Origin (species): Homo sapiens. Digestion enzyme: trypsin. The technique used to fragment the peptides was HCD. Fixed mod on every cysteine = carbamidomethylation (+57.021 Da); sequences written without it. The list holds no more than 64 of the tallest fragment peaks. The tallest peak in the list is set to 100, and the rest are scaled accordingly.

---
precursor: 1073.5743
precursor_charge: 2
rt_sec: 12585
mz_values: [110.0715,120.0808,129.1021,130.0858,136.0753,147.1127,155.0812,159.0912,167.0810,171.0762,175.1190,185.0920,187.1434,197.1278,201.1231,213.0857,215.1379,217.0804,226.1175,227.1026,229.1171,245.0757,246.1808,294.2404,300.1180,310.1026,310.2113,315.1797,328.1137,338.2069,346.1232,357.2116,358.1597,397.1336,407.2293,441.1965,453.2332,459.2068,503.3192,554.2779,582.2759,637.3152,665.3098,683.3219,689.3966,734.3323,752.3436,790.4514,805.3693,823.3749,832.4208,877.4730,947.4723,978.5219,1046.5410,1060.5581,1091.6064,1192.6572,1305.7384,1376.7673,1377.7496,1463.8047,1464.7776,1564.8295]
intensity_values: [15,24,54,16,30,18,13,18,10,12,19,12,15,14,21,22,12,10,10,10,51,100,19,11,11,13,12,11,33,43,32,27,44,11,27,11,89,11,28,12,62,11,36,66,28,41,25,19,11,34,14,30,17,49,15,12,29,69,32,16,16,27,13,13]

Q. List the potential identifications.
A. {"(pyro)-QLLDETSAITLTSTWKEVK": "90%"}

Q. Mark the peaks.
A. y1-H2O (129.1021); y1-NH3 (130.0858); y1 (147.1127); immonium W (159.0912); internal IT-CO (187.1434); a2 (197.1278); internal LD-CO (201.1231); internal IT (215.1379); internal DE-CO (217.0804); internal LD (229.1171); internal DE (245.0757); y2 (246.1808); a3 (310.2113); internal WK (315.1797); internal DET-H2O (328.1137); b3 (338.2069); internal DET (346.1232); y3-H2O (357.2116); internal LDE (358.1597); b4 (453.2332); internal LDET (459.2068); y4 (503.3192); a5 (554.2779); b5 (582.2759); b6-H2O (665.3098); b6 (683.3219); y5 (689.3966); b7-H2O (752.3436); y6 (790.4514); b8-H2O (823.3749); y7 (877.4730); y8 (978.5219); y9 (1091.6064); y10 (1192.6572); y11 (1305.7384); y12 (1376.7673); y13 (1463.8047)

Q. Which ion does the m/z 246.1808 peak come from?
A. At m/z 246.1808: y2, corresponding to the last 2 residues (VK), charge 1+.

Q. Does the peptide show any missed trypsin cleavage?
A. Count: 1. Location: after K16.

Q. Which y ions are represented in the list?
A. y1, y2, y4, y5, y6, y7, y8, y9, y10, y11, y12 and y13.

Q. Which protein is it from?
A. Transcription elongation regulator 1 (TCERG1, O14776), residues 963 to 981.